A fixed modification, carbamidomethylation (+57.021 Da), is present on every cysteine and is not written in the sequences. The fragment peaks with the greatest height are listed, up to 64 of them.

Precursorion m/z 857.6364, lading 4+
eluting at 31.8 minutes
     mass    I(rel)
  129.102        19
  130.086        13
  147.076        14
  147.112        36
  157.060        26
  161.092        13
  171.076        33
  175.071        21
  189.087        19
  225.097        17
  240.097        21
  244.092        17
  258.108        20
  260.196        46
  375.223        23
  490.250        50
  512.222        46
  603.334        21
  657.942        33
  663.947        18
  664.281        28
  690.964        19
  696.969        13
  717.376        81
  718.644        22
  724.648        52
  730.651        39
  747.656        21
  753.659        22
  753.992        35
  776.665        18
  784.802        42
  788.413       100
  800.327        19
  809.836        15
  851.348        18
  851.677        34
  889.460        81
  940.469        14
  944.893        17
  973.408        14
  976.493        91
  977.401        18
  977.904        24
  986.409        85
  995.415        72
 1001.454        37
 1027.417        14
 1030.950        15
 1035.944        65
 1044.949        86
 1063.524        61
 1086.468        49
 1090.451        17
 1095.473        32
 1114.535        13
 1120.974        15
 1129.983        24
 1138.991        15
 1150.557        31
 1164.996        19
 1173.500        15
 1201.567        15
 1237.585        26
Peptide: EQHQHSDLDSNQTHSSGTVTSSSSTANIDDLK via the M+1 peak - 90%
Elemental formula: C136H216N44O60
Neutral mass: 3426.516 Da (M+1 peak)
Residues the ladder does not order: E1-Q2, H3-D9, S10-G17
Annotation: y(1)-H2O (129.102), y(1)-NH3 (130.086), int(SS-CO) (147.076), y(1) (147.112), int(SS-H2O) (157.060), int(TS-CO) (161.092), int(TS-H2O) (171.076), int(SS) (175.071), int(TS) (189.087), int(HS) (225.097), b(2)-H2O (240.097), b(2) (258.108), y(2) (260.196), y(3) (375.223), y(4) (490.250), y(5) (603.334), b(18)^3 (663.947), b(18)^3 iso1 (664.281), b(19)^3 (696.969), y(6) (717.376), b(20)^3 (730.651), y(7) (788.413), y(8) (889.460), b(17)^2 (944.893), y(9) (976.493), b(18)-H2O^2 (986.409), b(18)^2 (995.415), b(19)-H2O^2 (1035.944), b(19)^2 (1044.949), y(10) (1063.524), b(20)-H2O^2 (1086.468), b(9) (1090.451), b(20)^2 (1095.473), b(21)-H2O^2 (1129.983), b(21)^2 (1138.991), y(11) (1150.557), b(22)-H2O^2 (1173.500), y(12) (1237.585)

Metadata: The sample comes from Homo sapiens. Recorded for this sample: method: strong cation exchange fractionation; extract: strong cation exchange peptide fraction; fraction: SCX fraction 4. Digestion: trypsin. Fragmentation by HCD.